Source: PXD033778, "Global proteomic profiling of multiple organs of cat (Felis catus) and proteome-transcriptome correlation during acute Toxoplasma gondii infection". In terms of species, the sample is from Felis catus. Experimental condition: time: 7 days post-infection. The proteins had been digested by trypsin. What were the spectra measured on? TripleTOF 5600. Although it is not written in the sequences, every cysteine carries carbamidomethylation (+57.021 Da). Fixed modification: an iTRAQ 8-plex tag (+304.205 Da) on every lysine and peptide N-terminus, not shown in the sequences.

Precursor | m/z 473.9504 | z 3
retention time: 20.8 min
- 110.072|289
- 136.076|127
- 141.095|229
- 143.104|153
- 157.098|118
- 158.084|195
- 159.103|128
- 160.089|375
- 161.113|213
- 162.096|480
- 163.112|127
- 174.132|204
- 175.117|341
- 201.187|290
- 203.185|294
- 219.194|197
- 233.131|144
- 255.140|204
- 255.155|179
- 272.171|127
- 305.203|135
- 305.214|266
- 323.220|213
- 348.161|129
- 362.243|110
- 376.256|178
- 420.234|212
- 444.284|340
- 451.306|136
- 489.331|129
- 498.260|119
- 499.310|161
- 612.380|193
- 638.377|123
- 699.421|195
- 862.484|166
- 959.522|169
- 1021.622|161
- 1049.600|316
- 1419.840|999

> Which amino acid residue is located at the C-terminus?
R = arginine.

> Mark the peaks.
ion	m/z
y1	175.117
y2	272.171
y5	612.380
y6	699.421
y7	862.484
y8	959.522
b6	1049.600
y2-NH3	255.140
precursor	1419.840
imm Y	136.076
tag ion	305.214

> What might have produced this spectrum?
RPYSLQVPR [very high, 99%]

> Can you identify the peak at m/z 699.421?
m/z 699.421: y6, the last 6 residues (SLQVPR), charge 1+.

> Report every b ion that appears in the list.
b6.

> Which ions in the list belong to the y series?
y1, y2, y5, y6, y7 and y8.